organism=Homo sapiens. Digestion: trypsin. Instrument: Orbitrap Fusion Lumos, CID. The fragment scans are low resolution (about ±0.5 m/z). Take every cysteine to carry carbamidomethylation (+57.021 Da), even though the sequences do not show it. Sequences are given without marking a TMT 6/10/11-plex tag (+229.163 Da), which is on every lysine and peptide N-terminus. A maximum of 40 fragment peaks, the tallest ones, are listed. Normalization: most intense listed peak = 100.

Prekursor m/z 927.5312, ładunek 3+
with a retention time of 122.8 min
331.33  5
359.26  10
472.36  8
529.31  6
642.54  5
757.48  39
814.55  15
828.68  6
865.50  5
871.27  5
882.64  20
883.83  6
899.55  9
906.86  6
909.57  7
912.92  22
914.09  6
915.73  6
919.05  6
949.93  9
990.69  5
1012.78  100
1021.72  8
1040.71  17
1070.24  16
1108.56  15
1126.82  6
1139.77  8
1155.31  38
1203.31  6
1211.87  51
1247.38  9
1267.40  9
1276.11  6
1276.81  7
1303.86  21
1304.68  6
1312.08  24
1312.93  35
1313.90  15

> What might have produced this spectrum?
ELGIDGLIVTNTTVSRPAGLQGALR
Match confidence: confident

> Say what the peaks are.
331.33 a1, 359.26 y3 or b1, 472.36 b2, 529.31 b3, 642.54 b4, 757.48 b5, 814.55 b6, 828.68 b14++, 865.50 y9-NH3, 871.27 y17++, 882.64 y9, 883.83 y9 iso1, 899.55 a7, 909.57 b7-H2O, 949.93 b16++, 1012.78 y20++, 1021.72 y10-NH3, 1040.71 b8, 1070.24 y21++, 1126.82 y22++, 1139.77 b9, 1155.31 y23++, 1211.87 y24++ or b22++, 1247.38 b23++, 1303.86 b24++

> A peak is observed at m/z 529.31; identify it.
The peak at m/z 529.31 belongs to b3, i.e. the first 3 residues (ELG), charge 1+.

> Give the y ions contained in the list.
y9, y17, y20, y21, y22 and y23.

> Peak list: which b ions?
b2, b3, b4, b5, b6, b8, b9, b14, b16, b23 and b24.